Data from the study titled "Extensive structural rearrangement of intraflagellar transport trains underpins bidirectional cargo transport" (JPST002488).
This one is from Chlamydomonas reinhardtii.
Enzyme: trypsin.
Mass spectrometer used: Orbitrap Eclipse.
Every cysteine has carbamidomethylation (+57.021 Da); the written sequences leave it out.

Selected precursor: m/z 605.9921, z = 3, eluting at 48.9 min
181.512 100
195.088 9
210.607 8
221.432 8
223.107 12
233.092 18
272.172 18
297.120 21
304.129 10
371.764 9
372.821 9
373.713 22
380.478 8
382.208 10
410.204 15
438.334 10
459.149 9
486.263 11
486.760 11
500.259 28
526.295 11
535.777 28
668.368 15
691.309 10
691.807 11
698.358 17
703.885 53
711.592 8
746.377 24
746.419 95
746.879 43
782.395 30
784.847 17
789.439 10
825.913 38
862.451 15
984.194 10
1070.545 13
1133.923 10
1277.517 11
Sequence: [-17.0265]-QQGLAGRPAHAPIDVFR (prob. 90%)
Chemical formula: C81H126N26O22; Theoretical neutral mass: 1814.9540 Da; Precursor mass error: +0.3 ppm; Explained intensity: 42%; Bonds covered: 8 of 16; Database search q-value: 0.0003; Source protein: Uncharacterized protein (CHLRE_03g191150v5, A8IRX8)
Explained peaks:
| m/z | ion |
|---|---|
| 297.12 | b3 |
| 373.71 | y6²⁺ |
| 382.21 | a4 |
| 410.20 | b4 |
| 500.26 | b10²⁺ |
| 526.30 | y15³⁺ |
| 535.78 | b11²⁺ |
| 668.37 | y12²⁺ |
| 698.36 | b14²⁺ |
| 703.89 | y13²⁺ |
| 746.42 | y6 |
| 862.45 | b9 |
| 1070.55 | b11 |